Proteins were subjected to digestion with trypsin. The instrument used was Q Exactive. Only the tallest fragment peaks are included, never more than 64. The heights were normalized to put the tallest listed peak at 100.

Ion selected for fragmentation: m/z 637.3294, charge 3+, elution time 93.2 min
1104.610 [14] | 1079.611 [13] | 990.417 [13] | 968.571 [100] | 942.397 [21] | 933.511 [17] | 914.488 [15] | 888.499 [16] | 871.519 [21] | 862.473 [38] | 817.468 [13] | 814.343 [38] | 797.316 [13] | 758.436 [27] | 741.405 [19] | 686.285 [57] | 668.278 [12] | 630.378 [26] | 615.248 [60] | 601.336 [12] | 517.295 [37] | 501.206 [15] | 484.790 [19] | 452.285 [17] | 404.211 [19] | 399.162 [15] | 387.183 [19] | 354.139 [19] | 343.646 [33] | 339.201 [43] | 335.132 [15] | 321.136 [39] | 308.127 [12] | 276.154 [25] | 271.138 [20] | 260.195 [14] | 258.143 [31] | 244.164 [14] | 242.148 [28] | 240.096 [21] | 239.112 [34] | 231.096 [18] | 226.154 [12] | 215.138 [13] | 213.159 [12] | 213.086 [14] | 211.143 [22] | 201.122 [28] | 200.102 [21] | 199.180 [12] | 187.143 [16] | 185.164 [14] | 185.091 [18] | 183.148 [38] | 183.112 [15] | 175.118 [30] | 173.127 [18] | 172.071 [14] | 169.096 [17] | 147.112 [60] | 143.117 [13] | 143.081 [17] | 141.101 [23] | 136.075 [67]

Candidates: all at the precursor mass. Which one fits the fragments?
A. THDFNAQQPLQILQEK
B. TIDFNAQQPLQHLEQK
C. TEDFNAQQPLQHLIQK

A - THDFNAQQPLQILQEK.

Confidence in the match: near certain, 99%
Matched peaks: y8 (968.57), b5 (615.25), y1 (147.11), b6 (686.29), internal QPL (339.20), internal PL-CO (183.15), b7 (814.34), y4 (517.30), b2 (239.11), b6++ (343.65), y2-H2O (258.14), internal LQ (242.15), y6 (758.44), y5 (630.38), y2 (276.15), internal PL (211.14), b8 (942.40), y7 (871.52), internal AQ (200.10), y3-NH3 (387.18), y8++ (484.79), y3 (404.21), y6-NH3 (741.41), b3 (354.14), internal PLQI (452.29), b4 (501.21), b6-NH3++ (335.13), b7-NH3++ (399.16), b7-NH3 (797.32), y9-NH3 (1079.61), b6-H2O (668.28), b5++ (308.13)